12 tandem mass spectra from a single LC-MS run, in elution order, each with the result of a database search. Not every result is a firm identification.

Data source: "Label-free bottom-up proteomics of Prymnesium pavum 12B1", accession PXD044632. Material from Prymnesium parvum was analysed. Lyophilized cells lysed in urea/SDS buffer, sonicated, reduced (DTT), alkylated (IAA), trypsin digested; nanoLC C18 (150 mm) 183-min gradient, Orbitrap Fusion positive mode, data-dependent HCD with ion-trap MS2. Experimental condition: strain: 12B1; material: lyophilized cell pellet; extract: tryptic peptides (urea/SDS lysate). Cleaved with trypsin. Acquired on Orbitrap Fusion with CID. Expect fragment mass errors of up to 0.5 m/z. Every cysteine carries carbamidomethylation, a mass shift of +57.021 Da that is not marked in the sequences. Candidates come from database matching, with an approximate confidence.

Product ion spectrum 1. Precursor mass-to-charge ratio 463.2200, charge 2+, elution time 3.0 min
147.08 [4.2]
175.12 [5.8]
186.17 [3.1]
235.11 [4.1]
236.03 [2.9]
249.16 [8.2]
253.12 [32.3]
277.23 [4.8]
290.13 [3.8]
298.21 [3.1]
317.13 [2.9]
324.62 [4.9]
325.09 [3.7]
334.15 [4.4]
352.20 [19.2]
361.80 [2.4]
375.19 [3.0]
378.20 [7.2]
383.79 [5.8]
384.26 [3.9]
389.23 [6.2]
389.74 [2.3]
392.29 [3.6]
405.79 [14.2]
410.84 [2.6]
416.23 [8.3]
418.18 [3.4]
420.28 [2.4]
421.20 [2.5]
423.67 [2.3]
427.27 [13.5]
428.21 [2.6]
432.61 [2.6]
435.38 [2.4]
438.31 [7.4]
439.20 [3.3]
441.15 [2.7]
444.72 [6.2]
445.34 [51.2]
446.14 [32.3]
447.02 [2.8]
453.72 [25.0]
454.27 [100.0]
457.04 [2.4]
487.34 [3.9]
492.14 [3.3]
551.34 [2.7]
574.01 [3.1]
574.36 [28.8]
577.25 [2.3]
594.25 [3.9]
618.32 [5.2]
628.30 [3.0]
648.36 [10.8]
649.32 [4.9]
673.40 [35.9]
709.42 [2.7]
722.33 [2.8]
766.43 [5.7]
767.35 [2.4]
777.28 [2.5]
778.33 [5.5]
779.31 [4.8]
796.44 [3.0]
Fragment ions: 147.08 y1, 416.23 y4, 487.34 y5, 574.36 y6, 673.40 y7, 405.79 y8^2+, 253.12 b2, 352.20 b3, 235.11 b2-18, 334.15 b3-18, 421.20 b4-18, 454.27 parent-18^2+
Ranked matches:
- DHVSAPGDK | 0.99

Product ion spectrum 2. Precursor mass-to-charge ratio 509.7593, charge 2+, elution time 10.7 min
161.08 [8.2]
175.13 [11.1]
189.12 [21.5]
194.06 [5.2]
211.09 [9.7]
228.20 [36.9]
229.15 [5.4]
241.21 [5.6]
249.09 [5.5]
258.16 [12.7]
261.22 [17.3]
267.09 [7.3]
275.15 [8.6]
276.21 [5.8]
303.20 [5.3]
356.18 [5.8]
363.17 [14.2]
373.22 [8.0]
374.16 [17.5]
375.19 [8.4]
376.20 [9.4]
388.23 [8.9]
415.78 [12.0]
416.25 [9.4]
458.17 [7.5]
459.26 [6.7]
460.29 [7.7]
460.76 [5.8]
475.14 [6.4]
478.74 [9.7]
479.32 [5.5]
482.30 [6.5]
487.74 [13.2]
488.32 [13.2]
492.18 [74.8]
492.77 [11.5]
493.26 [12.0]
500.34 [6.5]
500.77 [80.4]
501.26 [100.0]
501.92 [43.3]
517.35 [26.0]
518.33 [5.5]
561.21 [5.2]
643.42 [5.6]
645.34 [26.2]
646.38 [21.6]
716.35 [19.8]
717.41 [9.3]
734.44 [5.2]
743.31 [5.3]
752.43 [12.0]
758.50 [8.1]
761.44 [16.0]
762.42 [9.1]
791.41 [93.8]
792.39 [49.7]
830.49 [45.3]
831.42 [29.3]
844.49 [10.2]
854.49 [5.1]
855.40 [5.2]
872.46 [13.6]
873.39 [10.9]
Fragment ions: 388.23 y3, 517.35 y4, 645.34 y5, 716.35 y6, 830.49 y7, 415.78 y7^2+, 189.12 b2, 303.20 b3, 374.16 b4, 872.46 b8, 258.16 y2-17, 500.34 y4-17, 356.18 b4-18, 854.49 b8-18, 855.40 b8-17, 161.08 a2, 275.15 y2 or a3, 500.77 parent-18^2+, 518.33 y4 M+1, 717.41 y6 M+1, 831.42 y7 M+1
Ranked matches:
- TSNAQELQK | 0.99

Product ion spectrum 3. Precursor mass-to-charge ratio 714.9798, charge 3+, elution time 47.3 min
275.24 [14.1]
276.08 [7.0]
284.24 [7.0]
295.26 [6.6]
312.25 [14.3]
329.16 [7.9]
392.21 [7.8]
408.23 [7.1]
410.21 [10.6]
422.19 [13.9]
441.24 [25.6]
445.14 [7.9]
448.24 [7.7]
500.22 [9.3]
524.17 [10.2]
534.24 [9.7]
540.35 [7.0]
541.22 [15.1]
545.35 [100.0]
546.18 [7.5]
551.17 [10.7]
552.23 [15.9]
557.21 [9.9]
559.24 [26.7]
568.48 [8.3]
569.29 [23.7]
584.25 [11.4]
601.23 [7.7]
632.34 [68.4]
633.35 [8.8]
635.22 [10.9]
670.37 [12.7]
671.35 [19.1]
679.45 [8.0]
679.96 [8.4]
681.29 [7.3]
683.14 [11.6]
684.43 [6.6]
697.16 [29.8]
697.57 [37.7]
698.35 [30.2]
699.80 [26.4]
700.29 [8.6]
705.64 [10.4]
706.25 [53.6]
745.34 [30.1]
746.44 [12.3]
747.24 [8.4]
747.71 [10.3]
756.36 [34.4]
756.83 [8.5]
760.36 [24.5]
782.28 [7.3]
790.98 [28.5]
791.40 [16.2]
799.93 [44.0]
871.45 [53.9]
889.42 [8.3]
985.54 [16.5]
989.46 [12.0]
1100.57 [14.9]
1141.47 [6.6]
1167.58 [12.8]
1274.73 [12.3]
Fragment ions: 448.24 y4, 545.35 y5, 632.34 y6, 745.34 y7, 989.46 y9, 760.36 y14^2+, 635.22 b12^2+, 699.80 b13^2+, 756.36 b14^2+, 799.93 b15^2+, 790.98 b15-18^2+, 546.18 y5 M+1, 633.35 y6 M+1, 746.44 y7 M+1
Ranked matches:
- FANGHPDNETADELSPGDTR | 0.90

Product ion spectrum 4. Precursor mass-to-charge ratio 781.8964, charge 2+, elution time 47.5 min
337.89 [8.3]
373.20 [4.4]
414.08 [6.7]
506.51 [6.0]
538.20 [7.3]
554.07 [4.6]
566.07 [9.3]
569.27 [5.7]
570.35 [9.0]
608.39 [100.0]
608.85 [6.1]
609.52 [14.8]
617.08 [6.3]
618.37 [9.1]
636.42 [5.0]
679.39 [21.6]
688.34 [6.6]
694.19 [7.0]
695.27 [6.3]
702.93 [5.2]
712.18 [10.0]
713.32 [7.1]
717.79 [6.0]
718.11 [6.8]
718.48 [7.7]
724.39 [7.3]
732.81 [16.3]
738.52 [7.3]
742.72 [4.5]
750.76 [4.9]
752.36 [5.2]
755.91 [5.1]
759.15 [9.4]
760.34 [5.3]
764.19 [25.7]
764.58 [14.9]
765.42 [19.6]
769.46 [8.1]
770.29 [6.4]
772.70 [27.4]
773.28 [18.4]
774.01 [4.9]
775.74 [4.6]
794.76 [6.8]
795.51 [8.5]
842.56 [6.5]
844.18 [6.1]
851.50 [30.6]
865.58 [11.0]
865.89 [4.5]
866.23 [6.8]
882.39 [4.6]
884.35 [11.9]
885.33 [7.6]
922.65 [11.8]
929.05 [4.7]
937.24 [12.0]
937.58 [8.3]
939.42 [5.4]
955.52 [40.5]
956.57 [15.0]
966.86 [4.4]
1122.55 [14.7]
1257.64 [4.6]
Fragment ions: 608.39 y6, 679.39 y7, 851.50 y9, 922.65 y10, 1122.55 y12, 618.37 y13^2+, 570.35 b7, 769.46 b10, 884.35 b11, 955.52 b12, 885.33 b11 M+1, 956.57 b12 M+1
Ranked matches:
- AGGAALEAAGDAPPPAAR | 0.99

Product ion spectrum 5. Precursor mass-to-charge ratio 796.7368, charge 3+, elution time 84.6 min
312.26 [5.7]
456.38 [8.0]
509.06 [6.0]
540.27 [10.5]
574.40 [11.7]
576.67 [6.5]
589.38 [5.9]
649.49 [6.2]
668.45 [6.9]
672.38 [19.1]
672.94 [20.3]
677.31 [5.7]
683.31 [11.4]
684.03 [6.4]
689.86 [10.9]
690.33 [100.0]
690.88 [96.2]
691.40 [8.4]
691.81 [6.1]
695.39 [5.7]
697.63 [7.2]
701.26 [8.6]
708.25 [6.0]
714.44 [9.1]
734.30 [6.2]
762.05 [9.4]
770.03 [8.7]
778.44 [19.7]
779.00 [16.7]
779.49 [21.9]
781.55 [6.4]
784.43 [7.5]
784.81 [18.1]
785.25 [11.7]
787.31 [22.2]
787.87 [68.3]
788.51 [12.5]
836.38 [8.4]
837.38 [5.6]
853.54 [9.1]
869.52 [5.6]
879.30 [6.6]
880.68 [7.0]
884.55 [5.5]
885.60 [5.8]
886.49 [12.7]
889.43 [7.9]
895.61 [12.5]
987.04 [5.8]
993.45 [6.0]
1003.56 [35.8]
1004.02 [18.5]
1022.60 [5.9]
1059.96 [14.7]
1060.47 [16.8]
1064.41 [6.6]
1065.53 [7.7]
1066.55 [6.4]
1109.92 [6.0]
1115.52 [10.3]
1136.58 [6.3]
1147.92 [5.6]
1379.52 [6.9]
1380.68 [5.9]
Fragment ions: 672.94 y14^2+, 787.31 y16^2+, 895.61 y18^2+, 1003.56 y20^2+, 1060.47 y21^2+, 1115.52 b11, 886.49 y18-18^2+, 714.44 b15^2+ or y7-18
Ranked matches:
- VAVLDTGCDLAAAGLQTTSDGKPK | 0.90

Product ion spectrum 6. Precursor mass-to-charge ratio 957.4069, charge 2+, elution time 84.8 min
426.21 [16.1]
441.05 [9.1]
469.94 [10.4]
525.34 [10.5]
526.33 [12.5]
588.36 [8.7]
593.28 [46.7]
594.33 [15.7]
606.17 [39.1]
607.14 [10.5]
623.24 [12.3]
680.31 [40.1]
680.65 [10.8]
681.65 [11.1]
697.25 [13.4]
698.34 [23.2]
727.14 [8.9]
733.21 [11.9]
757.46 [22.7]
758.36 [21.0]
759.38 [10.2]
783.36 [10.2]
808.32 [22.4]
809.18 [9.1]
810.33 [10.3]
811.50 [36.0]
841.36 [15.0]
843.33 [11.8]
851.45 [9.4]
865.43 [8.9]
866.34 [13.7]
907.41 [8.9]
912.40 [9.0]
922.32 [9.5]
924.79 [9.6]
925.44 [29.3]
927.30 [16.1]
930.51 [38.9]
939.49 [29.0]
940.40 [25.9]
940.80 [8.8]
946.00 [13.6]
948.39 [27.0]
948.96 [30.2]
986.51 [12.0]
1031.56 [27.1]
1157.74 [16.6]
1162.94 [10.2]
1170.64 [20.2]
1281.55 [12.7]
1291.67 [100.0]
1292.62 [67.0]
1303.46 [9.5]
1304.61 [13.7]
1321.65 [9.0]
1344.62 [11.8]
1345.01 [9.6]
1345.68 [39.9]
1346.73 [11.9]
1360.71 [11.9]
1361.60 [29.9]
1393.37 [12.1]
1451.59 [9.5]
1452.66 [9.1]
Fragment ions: 593.28 y4, 680.31 y5, 843.33 y6, 930.51 y7, 1031.56 y8, 1291.67 y10, 1451.59 y11, 623.24 b6, 1321.65 b12, 606.17 b6-17, 865.43 b8-18, 866.34 b8-17, 1304.61 b12-17, 948.39 parent-18^2+, 594.33 y4 M+1, 607.14 b6-17 M+1, 1292.62 y10 M+1, 1452.66 y11 M+1
Ranked matches:
- GYANGCPYTSYSPYWK | 0.99

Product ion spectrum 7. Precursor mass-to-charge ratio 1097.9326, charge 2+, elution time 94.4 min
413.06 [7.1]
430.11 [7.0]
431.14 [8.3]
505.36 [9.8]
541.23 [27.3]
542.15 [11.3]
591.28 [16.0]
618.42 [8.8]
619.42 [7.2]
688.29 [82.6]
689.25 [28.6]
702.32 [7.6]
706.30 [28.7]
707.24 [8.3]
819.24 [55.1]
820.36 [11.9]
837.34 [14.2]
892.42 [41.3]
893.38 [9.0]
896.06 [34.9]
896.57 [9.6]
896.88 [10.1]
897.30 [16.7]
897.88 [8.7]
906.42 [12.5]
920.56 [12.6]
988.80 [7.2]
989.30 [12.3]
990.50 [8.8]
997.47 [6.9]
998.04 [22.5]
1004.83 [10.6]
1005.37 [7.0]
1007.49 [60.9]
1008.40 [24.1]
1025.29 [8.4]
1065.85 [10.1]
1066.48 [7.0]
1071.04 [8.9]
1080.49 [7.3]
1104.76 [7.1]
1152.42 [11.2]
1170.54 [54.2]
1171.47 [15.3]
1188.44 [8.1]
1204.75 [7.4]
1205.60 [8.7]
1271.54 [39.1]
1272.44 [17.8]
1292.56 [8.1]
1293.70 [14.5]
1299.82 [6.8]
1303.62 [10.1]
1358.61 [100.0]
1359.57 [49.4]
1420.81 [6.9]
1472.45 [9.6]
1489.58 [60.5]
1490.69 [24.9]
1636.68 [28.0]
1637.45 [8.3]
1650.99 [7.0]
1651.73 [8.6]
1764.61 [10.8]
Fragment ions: nothing assigned
Ranked matches: unassigned

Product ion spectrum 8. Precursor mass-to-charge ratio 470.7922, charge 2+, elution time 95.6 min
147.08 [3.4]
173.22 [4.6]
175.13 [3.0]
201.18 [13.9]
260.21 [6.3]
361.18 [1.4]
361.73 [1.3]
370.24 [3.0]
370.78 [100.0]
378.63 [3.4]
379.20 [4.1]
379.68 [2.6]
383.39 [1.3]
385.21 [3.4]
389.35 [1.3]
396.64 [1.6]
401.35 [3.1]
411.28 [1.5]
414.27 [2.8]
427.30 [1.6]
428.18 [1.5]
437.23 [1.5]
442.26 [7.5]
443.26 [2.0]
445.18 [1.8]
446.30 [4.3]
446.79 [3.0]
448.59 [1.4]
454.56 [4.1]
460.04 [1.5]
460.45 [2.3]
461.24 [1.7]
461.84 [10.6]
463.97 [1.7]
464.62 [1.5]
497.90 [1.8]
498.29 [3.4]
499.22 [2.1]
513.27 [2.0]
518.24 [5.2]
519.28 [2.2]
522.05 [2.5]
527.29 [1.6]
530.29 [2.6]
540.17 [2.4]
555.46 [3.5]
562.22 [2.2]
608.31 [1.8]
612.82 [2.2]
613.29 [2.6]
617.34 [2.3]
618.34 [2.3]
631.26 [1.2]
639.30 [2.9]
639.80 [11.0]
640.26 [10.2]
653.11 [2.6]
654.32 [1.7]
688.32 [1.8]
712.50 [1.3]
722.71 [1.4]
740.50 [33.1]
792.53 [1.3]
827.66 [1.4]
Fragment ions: 175.13 y1, 401.35 y3, 530.29 y4, 740.50 y6, 370.78 y6^2+, 201.18 b2, 513.27 y4-17, 173.22 a2, 461.84 parent-18^2+
Ranked matches:
- ISPLELLR | 0.99

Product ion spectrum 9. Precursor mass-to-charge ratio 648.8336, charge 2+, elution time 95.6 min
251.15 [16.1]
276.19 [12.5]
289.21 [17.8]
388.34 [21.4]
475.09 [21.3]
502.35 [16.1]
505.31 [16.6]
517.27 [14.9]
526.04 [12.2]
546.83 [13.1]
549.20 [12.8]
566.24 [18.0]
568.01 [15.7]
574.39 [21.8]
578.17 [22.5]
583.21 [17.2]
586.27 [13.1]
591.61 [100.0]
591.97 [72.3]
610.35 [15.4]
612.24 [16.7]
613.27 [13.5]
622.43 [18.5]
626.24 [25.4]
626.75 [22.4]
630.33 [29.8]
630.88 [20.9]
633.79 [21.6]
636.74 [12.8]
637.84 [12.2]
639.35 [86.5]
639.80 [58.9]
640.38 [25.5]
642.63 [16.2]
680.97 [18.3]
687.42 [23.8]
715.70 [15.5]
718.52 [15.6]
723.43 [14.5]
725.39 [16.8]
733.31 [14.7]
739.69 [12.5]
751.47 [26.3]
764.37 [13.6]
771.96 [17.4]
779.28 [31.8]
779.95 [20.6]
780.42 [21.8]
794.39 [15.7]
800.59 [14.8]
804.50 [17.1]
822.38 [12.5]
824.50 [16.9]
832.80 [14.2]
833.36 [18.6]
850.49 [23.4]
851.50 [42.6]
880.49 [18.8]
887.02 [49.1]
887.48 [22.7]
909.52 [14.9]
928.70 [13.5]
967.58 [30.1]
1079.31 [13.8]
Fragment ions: 289.21 y3, 388.34 y4, 751.47 y7, 880.49 y8, 967.58 y9, 591.61 y11^2+, 822.38 b7, 909.52 b8, 804.50 b7-18, 639.35 parent-18^2+
Ranked matches:
- DTLSEYLSVAAK | 0.99

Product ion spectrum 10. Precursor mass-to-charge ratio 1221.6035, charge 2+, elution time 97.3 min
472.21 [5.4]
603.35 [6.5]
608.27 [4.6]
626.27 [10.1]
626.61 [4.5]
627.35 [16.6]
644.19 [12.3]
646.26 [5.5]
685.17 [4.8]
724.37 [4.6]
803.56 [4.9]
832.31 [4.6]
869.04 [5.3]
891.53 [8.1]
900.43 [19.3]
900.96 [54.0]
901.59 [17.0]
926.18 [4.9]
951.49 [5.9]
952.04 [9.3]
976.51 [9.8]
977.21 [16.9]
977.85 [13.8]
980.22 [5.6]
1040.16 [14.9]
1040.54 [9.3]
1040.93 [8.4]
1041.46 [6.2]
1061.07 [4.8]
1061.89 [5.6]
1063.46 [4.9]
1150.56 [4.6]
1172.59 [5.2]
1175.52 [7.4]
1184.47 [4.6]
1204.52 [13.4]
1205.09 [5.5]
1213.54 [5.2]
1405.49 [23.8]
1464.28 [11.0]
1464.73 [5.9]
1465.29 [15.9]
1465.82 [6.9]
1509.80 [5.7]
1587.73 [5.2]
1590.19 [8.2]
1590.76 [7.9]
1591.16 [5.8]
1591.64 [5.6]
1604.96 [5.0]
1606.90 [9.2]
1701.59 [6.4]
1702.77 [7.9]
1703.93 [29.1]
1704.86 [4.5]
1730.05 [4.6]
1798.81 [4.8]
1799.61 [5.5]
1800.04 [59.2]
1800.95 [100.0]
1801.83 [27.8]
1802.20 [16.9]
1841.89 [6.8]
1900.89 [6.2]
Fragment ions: nothing assigned
Ranked matches: unidentified

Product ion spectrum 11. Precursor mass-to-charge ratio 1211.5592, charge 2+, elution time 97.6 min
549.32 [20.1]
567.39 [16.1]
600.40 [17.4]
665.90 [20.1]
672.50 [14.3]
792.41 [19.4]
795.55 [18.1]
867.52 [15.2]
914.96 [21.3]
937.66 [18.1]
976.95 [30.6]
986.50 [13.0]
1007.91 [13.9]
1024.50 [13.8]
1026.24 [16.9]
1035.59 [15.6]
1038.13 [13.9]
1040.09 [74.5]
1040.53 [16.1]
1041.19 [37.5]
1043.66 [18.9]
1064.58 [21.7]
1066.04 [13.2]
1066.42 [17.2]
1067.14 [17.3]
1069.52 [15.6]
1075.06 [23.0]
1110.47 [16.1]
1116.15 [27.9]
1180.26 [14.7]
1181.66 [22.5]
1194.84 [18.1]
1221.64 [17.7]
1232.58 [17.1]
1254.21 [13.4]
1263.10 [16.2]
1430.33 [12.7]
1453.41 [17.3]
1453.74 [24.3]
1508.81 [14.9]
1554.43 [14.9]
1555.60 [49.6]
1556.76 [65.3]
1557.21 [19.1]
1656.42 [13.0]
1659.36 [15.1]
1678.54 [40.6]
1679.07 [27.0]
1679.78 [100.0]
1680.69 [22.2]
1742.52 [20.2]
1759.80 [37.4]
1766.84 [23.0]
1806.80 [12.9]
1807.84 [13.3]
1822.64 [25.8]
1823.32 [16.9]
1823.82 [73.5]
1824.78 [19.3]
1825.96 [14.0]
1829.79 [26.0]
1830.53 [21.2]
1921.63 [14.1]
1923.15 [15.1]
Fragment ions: 549.32 y5, 795.55 y7, 1678.54 y15, 1822.64 y17, 1075.06 y20^2+, 600.40 b5, 1556.76 b14, 1040.53 b10-17
Ranked matches:
- ICQVVGSPSEQEIEAMDSPFAK | 0.90

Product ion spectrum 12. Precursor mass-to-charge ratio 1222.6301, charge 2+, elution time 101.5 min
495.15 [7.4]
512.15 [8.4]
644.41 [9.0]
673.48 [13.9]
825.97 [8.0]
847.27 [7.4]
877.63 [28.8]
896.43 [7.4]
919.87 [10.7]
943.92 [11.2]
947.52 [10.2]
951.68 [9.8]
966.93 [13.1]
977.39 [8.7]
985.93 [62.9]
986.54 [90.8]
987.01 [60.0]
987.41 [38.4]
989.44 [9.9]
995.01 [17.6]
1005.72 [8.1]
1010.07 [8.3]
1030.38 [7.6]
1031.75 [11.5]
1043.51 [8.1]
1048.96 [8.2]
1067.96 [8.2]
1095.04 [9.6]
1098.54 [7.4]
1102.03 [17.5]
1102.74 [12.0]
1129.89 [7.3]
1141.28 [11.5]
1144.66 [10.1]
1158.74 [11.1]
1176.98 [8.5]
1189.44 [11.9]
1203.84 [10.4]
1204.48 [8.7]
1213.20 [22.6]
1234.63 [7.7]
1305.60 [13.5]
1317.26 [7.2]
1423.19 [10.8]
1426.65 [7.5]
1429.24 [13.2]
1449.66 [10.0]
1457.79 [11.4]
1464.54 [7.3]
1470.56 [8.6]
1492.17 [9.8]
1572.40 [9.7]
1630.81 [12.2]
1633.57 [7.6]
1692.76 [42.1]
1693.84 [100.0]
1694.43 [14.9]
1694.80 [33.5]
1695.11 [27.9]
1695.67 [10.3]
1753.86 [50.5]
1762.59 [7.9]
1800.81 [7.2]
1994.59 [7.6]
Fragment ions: 644.41 y6, 1753.86 y18, 877.63 y18^2+, 977.39 y20^2+, 1098.54 y22^2+, 1204.48 b12, 1630.81 b16, 1800.81 b18, 673.48 b6-18, 1043.51 b10-17
Ranked matches:
- TFELTVPQGSGSGQQLAVELPSAK | 0.90